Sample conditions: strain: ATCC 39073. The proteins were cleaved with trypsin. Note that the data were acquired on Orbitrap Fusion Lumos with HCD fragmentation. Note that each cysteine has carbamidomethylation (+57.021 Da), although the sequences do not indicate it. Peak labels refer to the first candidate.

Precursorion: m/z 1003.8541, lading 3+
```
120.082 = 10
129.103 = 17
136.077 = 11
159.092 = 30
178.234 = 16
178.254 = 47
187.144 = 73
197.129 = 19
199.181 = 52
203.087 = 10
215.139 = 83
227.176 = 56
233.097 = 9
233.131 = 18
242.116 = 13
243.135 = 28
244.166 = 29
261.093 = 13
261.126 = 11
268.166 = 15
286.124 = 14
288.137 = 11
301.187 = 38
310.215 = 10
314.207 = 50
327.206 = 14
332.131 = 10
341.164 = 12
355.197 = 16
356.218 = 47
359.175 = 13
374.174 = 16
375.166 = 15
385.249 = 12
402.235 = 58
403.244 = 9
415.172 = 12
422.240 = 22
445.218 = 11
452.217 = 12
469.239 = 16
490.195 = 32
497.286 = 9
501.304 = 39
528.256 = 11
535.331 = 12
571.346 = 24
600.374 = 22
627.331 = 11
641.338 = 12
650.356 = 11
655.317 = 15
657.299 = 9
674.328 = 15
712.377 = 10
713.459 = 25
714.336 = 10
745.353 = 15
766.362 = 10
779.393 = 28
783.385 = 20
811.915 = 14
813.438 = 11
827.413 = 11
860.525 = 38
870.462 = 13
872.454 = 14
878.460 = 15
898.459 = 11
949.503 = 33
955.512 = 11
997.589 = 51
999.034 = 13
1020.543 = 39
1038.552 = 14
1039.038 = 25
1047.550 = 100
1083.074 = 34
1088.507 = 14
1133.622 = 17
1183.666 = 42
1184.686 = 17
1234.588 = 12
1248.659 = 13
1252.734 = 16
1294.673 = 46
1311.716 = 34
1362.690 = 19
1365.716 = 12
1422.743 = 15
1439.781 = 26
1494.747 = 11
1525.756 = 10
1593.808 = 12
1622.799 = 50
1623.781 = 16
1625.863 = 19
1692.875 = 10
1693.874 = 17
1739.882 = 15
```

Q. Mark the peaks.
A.
120.082	immonium F
129.103	y1-H2O
159.092	immonium W
199.181	a2
203.087	internal-MA
215.139	internal-LE-CO
227.176	b2
233.097	internal-EM-CO
242.116	internal-PSG
243.135	internal-LE
244.166	y2
261.093	internal-EM
288.137	internal-TW
301.187	y3
332.131	internal-EMA
341.164	internal-ATW-H2O
355.197	internal-PSGL
356.218	b3
359.175	internal-ATW
374.174	internal-LEM
402.235	y4
469.239	internal-PSGLN
497.286	internal-HFLV
501.304	y5
600.374	y6
641.338	b6-H2O
655.317	internal-PSGLNW
713.459	y7
813.438	y13^2
827.413	b7-H2O
860.525	y8
870.462	y14^2
898.459	b8-H2O
955.512	y16^2
997.589	y9
999.034	y17^2
1038.552	y18-H2O^2
1039.038	y18-NH3^2
1047.550	y18^2
1083.074	y19^2
1183.666	y10
1311.716	y11
1422.743	y12-NH3
1439.781	y12
1625.863	y13

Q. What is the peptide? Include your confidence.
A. {"ILEMATWAPSGLNWQQWHFLVVTGPK": "99%"}

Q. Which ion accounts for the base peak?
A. For m/z 1047.550, the assignment is y18^2: the last 18 residues (PSGLNWQQWHFLVVTGPK), charge 2+.